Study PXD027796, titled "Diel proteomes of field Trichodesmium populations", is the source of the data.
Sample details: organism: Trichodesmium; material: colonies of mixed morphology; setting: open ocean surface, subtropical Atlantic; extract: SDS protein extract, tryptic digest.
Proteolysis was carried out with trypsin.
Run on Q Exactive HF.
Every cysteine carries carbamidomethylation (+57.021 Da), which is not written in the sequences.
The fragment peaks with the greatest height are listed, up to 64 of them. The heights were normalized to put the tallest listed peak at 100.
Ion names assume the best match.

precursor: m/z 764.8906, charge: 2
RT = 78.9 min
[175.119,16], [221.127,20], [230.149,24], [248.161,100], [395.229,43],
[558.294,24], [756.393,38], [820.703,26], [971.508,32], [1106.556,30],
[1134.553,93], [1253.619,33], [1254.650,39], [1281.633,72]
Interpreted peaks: y2 (248.161) | b9 (1134.553) | b10 (1281.633) | y3 (395.229) | b6 (756.393) | b8 (971.508) | a9 (1106.556) | y2-H2O (230.149) | y4 (558.294)
Matches:
1) TQRELQNTYFTK [90%]
Mass error: -1.0 ppm; Matched intensity: 77%; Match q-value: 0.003; Neutral mass: 1527.767 Da